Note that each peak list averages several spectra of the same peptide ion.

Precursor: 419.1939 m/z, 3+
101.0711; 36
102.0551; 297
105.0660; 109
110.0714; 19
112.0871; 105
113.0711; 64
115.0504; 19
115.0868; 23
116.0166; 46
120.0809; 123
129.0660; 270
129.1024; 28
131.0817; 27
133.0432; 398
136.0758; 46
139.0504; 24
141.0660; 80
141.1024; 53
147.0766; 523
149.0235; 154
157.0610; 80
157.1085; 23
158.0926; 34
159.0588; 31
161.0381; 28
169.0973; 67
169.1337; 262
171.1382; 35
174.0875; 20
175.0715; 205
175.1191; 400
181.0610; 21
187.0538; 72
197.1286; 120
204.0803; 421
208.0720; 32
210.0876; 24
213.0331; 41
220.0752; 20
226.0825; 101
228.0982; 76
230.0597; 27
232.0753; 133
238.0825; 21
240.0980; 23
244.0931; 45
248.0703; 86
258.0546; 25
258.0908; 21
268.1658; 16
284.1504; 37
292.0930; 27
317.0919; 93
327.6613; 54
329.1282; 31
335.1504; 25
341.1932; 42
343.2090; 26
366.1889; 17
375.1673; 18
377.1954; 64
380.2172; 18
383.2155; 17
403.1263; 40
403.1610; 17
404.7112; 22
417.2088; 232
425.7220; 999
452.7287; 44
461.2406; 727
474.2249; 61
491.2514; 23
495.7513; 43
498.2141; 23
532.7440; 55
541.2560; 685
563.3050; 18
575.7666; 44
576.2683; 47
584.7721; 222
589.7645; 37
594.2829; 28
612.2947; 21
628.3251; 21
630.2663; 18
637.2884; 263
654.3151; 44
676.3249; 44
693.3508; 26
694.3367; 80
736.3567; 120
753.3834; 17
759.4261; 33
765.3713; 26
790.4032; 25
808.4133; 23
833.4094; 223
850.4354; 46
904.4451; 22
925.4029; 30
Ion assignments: imm R-NH3 (112.0871); imm C(cam) (133.0432); imm Y (136.0758); AP-CO internal (141.1024); a2+ (147.0766); b2-H2O+ (157.0610); y1-H2O+ (157.1085); y1-NH3+ (158.0926); AP internal (169.0973); PV-CO internal (169.1337); b2+ (175.0715); y1+ (175.1191); PV internal (197.1286); C[Carbamidomethyl]A-CO internal (204.0803); SC[Carbamidomethyl]-CO internal (220.0752); SC[Carbamidomethyl]-H2O internal (230.0597); C[Carbamidomethyl]A internal (232.0753); SC[Carbamidomethyl] internal (248.0703); APV internal (268.1658); b3-H2O+ (317.0919); y4++ (327.6613); C[Carbamidomethyl]AP internal (329.1282); y5++ (377.1954); y6-NH3++ (417.2088); y6++ (425.7220); y7-NH3++ (452.7287); y7++ (461.2406); y3-NH3+ (474.2249); y3+ (491.2514); y8-NH3++ (532.7440); y8++ (541.2560); y9-H2O++ (575.7666); y9-H2O++ 13C (576.2683); y9++ (584.7721); y4-NH3+ (637.2884); y4+ (654.3151); PVYC[Carbamidomethyl]R internal (676.3249); y5-NH3+ (736.3567); y5+ (753.3834); y6-NH3+ (833.4094); y6+ (850.4354); y7-NH3+ (904.4451)
Sequence: SSC[Carbamidomethyl]APVYC[Carbamidomethyl]RR - 99%
PTMs: carbamidomethylation on C3 and carbamidomethylation on C8
Molecular formula: C50H82N18O16S2
Calculated mass: 1254.5598 Da
Explained intensity: 73%
Bond coverage: 8 of 9
Order not fixed by the main ion series: C8-R9

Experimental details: This one is from Homo sapiens. The technique used to fragment the peptides was HCD.